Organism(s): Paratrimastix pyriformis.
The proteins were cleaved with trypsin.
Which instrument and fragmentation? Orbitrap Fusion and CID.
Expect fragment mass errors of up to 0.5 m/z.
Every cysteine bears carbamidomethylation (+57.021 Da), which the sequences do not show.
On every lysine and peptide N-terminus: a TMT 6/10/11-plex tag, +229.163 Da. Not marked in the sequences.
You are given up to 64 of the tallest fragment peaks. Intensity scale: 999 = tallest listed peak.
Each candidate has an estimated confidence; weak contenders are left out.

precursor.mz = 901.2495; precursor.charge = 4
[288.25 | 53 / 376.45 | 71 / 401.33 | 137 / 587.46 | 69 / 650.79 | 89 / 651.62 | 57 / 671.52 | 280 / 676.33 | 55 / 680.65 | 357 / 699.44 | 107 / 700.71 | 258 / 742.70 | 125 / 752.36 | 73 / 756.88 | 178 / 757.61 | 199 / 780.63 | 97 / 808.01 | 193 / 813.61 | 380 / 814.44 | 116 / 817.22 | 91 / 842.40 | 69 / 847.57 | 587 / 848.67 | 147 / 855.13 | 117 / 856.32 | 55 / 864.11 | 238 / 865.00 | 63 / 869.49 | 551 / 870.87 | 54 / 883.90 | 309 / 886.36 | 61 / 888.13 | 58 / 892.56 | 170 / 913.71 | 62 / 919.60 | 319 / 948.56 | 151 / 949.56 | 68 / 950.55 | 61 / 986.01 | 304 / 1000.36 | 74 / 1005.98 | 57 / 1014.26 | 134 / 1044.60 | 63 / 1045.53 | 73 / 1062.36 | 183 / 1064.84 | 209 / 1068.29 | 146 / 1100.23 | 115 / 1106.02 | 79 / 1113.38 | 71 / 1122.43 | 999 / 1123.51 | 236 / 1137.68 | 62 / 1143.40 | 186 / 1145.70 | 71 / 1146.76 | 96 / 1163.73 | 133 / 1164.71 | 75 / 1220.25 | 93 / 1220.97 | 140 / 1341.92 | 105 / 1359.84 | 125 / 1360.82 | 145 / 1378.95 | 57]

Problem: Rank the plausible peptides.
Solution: GIAPALPTNHVVLLTGWGTDPVTNTPYWIIR
Reliability: secure, 99%
Next best: none close

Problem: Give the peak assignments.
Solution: 1122.43 b_20++ | 847.57 y_6 | 813.61 b_14++ | 680.65 y_11++ | 883.90 b_16-H2O++ | 986.01 b_17++ | 700.71 b_12++ | 864.11 b_15++ | 1064.84 b_19++ or b_9 | 1062.36 y_8 or y_29-H2O+++ | 756.88 b_13++ | 892.56 b_16++ | 948.56 y_7 | 848.67 y_6 13C | 401.33 y_3 | 1014.26 b_18++ | 1163.73 y_9 | 1359.84 y_11 | 855.13 b_15-H2O++ | 1146.76 y_9-NH3 | 1220.25 b_22++ | 817.22 y_14++ | 650.79 b_11++ | 1164.71 y_9 13C | 752.36 b_6 | 1145.70 y_9-H2O | 1113.38 b_20-H2O++ | 587.46 y_4 | 949.56 y_7 13C | 288.25 y_2

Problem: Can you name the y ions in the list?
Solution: y2, y3, y4, y6, y7, y9, y11 and y14.

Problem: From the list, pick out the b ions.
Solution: b6, b11, b12, b13, b14, b15, b16, b17, b18, b20 and b22.